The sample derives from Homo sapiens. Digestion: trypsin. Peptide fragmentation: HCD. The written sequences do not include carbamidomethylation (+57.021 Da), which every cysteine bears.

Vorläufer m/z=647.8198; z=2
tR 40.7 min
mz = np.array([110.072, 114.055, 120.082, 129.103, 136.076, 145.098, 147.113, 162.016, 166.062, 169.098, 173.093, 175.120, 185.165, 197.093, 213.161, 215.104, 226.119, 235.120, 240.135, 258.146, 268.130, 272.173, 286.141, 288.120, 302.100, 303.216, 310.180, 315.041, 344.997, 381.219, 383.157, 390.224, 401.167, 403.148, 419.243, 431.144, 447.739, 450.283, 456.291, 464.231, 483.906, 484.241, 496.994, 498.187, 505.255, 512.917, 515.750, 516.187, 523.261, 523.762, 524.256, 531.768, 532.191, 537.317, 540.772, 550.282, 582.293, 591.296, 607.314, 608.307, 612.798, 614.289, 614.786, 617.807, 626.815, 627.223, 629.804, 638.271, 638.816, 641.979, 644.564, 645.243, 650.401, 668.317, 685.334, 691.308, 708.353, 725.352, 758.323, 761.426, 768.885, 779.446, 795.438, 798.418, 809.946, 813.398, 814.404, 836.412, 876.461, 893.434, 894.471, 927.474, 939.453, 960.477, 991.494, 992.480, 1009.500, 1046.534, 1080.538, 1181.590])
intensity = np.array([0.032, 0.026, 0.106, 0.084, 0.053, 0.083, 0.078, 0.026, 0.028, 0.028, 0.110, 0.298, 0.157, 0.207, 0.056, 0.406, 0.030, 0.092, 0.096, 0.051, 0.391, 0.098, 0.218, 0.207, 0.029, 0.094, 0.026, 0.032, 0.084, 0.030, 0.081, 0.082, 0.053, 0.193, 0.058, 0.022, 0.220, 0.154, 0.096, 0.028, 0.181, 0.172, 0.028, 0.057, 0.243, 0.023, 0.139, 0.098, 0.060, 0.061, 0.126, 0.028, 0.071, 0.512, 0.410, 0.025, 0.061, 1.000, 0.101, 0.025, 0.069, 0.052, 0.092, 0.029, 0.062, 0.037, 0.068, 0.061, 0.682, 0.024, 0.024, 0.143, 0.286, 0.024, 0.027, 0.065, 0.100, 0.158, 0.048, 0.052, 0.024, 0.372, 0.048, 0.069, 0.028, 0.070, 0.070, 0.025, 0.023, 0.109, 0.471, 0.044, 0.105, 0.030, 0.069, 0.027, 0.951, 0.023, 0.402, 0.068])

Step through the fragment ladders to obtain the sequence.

Precursor neutral mass is 1293.625 Da (m/z 647.8198, charge state 2+).

y series read C-terminus first; origin at water plus a proton (19.018):
y1 175.120: +156.102 = R
y2 303.216: +128.096 = K
y3 450.283: +147.067 = F
y4 537.317: +87.034 = S
y5 650.401: +113.084 = L/I
y6 779.446: +129.045 = E
y7 894.471: +115.025 = D
y8 1009.500: +115.029 = D
y9 1080.538: +71.038 = A
y10 1181.590: +101.052 = T
Mass difference, last y ion to MH+: 113.04 = A with the terminal +42.01

Reading the b ions from the N-terminus, with a proton (1.007) as the start:
b1 114.055: +113.048 = A with the terminal +42.01
b2 215.104: +101.049 = T
b3 286.141: +71.037 = A
b4 401.167: +115.026 = D
b6 645.243: +244.076 = tentatively D + E, or M(+15.99) + P, order unknown
b7 758.323: +113.080 = L/I

The matched peptide is [Acetyl]-ATADDELSFKR, calculated mass 1293.620 Da. The steps do not tell L from I, so the letters chosen there are not shown by the ladders.

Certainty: very high, 99%
Fragment matches:
114.055,b(1)
120.082,imm F
145.098,int(TA-CO)
173.093,int(TA)
175.120,y(1)
197.093,b(2)-H2O
215.104,b(2)
258.146,a(3)
268.130,b(3)-H2O
286.141,b(3)
288.120,int(TAD)
302.100,int(ADD)
303.216,y(2)
381.219,y(6)-H2O++
383.157,b(4)-H2O
390.224,y(6)++
401.167,b(4)
403.148,int(TADD)
431.144,int(ADDE)
447.739,y(7)++
450.283,y(3)
498.187,b(5)-H2O
505.255,y(8)++
531.768,y(9)-H2O++
537.317,y(4)
540.772,y(9)++
582.293,y(10)-H2O++
591.296,y(10)++
627.223,b(6)-H2O
638.816,prec-H2O++
645.243,b(6)
650.401,y(5)
758.323,b(7)
761.426,y(6)-H2O
779.446,y(6)
876.461,y(7)-H2O
894.471,y(7)
991.494,y(8)-H2O
992.480,y(8)-NH3
1009.500,y(8)
1080.538,y(9)
1181.590,y(10)